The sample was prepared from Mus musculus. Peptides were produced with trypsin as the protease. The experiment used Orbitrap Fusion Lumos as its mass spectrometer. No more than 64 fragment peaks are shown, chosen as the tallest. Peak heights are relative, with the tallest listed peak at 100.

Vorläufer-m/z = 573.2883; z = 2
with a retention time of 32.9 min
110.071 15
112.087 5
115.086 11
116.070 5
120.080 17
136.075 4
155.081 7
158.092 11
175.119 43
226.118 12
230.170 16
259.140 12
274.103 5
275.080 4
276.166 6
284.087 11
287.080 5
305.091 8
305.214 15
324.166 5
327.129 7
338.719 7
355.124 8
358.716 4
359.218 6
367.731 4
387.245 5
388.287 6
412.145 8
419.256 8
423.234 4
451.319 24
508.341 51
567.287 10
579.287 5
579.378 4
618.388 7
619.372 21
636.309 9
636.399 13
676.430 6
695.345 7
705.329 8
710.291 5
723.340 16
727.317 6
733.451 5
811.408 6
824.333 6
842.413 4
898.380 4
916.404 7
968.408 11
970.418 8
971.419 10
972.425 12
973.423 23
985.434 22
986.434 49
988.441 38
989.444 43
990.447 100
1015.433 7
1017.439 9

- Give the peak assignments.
  * 175.119 = y1 +R
* 276.166 = y2 +T
* 423.234 = y3 +F
* 567.287 = y5 +GS
* 727.317 = y6 +C[+57.0215]
* 419.256 = b1 +[+304.2071]-N
* 579.287 = b2 +C[+57.0215]
* 636.309 = b3 +G
* 723.340 = b4 +S
* 158.092 = y1-NH3
* 259.140 = y2-NH3
* 710.291 = y6-NH3
* 705.329 = b4-H2O
* 695.345 = a4
* 112.087 = imm R-NH3
* 120.080 = imm F
* 305.214 = tag ion

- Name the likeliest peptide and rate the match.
  [+304.2071]-NC[+57.0215]GSFTR, 0.99

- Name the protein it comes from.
  ATP-citrate synthase (Acly, Q91V92), residues 1029 to 1035.